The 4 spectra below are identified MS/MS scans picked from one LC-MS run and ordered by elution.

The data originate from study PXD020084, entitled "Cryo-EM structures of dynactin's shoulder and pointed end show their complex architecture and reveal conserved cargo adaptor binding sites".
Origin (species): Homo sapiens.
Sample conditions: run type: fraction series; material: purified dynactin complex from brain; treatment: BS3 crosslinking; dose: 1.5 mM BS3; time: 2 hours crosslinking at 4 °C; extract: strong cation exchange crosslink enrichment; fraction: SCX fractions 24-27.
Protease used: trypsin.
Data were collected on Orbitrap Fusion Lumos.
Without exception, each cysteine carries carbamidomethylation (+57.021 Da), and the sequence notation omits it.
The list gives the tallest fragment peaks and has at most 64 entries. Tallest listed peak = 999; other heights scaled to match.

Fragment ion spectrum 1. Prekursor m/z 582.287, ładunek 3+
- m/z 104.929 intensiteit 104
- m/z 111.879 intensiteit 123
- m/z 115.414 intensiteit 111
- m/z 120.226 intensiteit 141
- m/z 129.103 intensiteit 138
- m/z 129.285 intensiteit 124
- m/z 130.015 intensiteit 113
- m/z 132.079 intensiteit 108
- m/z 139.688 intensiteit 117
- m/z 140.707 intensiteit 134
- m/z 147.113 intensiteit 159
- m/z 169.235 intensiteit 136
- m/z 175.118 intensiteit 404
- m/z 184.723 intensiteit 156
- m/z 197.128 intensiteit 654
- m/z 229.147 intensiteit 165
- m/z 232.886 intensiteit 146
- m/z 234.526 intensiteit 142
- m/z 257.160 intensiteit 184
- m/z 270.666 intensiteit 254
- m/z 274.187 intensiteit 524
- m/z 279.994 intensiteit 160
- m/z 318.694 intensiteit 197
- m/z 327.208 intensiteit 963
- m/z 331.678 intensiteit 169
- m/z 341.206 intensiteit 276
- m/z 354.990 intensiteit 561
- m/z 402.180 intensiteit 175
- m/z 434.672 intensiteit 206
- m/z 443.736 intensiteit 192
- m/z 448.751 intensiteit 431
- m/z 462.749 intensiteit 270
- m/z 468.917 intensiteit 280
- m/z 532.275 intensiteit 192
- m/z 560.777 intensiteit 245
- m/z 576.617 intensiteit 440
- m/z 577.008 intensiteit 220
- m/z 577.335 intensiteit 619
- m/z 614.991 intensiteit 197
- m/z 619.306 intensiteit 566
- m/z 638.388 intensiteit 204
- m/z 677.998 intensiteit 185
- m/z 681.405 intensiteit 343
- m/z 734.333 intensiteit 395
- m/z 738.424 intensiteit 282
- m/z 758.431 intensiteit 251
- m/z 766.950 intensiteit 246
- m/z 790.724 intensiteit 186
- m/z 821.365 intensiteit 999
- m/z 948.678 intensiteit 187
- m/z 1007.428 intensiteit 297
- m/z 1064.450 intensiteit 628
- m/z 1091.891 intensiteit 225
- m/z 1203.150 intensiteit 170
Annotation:
175.118 → y1
274.187 → y2
532.275 → y4
619.306 → y5
734.333 → y6
821.365 → y7
1007.428 → y9
1064.450 → y10
681.405 → b6
341.206 → b6++
738.424 → b7
462.749 → b9++
257.160 → y2-NH3
402.180 → y7-H2O++
576.617 → p-NH3+++
Ranking:
- KREGPIGGESDSEEVR (prob. 99%)
Chemical formula: C70H117N23O29

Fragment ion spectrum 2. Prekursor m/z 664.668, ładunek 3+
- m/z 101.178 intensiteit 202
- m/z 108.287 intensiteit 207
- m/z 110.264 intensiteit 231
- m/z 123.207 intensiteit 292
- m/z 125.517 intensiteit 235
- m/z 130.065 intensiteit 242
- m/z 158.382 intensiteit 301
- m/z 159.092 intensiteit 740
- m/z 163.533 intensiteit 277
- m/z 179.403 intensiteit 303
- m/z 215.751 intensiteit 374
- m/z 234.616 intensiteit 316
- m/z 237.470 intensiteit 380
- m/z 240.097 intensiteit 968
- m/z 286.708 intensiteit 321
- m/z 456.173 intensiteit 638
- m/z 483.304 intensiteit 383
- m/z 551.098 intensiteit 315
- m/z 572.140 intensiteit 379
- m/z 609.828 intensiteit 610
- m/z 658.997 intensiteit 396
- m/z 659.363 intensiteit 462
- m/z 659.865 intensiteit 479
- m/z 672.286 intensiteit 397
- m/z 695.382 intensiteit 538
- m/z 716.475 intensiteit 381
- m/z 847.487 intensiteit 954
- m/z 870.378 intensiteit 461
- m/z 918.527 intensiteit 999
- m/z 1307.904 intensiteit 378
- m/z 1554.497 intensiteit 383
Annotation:
483.304 → y4
847.487 → y8
918.527 → y9
609.828 → y11++
659.363 → y12++
240.097 → b2-NH3
456.173 → b4-NH3
870.378 → b8-H2O
658.997 → p-NH3+++
159.092 → W immonium
659.865 → y12++ M+1
Ranking:
- QQTDMAVNWAGGLHHAKK (prob. 90%)
Chemical formula: C86H134N28O25S

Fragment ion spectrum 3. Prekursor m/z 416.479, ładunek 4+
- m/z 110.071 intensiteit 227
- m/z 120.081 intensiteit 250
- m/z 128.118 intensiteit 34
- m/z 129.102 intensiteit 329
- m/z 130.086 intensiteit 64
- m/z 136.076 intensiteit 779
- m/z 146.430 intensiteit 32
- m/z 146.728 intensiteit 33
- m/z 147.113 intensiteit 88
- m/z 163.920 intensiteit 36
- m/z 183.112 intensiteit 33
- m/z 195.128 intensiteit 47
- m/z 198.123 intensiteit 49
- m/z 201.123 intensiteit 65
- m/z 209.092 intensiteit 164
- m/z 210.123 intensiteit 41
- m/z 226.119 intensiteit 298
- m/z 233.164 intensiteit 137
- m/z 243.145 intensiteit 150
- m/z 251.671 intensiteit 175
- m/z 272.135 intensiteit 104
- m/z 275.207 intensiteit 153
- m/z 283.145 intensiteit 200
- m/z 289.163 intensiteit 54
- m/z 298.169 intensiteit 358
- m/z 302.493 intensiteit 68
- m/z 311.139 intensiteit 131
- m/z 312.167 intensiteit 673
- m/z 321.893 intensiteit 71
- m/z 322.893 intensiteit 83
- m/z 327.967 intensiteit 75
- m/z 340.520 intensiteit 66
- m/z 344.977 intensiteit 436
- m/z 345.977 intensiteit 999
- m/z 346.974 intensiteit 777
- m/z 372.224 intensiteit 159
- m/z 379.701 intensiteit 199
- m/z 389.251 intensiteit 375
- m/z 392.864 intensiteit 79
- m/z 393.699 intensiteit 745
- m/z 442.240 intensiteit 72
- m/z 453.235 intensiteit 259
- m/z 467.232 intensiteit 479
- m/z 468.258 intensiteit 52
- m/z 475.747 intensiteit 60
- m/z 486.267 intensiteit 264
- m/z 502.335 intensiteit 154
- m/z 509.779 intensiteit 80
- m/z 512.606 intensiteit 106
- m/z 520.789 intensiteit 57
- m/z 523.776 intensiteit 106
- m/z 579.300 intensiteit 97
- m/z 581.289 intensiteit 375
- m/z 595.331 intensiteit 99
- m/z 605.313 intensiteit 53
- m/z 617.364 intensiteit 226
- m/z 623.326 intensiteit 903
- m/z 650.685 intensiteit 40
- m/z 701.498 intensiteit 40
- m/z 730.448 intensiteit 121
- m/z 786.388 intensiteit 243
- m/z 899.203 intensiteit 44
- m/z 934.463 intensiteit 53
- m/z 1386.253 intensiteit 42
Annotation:
147.113 → y1
275.207 → y2
389.251 → y3
195.128 → y3++
502.335 → y4
251.671 → y4++
617.364 → y5
730.448 → y6
520.789 → y8++
272.135 → b2
486.267 → b4
623.326 → b5
312.167 → b5++
786.388 → b6
393.699 → b6++
467.232 → b7++
523.776 → b8++
581.289 → b9++
129.102 → y1-H2O
130.086 → y1-NH3
372.224 → y3-NH3
468.258 → b4-H2O
605.313 → b5-H2O
595.331 → a5
243.145 → int(NK)
283.145 → int(YF-CO)
311.139 → int(YF)
110.071 → H immonium
120.081 → F immonium
136.076 → Y immonium
Ranking:
- DRITHYFIDLNKK (prob. 99%)
Chemical formula: C76H119N21O21

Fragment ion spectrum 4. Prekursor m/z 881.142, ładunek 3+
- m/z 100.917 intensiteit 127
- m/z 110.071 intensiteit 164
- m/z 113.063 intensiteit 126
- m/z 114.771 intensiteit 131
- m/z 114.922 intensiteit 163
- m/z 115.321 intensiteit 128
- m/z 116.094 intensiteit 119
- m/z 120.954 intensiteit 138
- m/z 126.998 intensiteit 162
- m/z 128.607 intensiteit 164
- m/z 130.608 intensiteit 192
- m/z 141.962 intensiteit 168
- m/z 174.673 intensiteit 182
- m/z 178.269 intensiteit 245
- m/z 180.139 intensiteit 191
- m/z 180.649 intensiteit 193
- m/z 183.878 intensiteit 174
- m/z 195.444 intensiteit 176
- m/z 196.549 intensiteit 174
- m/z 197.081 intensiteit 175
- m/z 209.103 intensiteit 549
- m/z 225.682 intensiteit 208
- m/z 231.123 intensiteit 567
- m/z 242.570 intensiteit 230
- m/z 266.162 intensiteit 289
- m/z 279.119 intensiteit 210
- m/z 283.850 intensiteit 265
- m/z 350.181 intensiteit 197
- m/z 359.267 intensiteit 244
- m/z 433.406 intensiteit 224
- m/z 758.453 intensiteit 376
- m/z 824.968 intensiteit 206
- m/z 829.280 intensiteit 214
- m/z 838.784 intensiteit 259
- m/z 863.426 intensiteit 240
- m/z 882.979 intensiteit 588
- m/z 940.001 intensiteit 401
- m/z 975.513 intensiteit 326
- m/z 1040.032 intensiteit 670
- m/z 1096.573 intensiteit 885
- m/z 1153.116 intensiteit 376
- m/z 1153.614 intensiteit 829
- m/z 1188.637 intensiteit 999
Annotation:
758.453 → y7
940.001 → y17++
975.513 → y18++
1040.032 → y19++
1096.573 → y20++
1153.116 → y21++
1188.637 → y22++
266.162 → b2
110.071 → H immonium
1153.614 → y21++ M+1
Ranking:
- KHALLEADVAAHQDRIDGITIQAR (prob. 90%)
Chemical formula: C113H189N37O36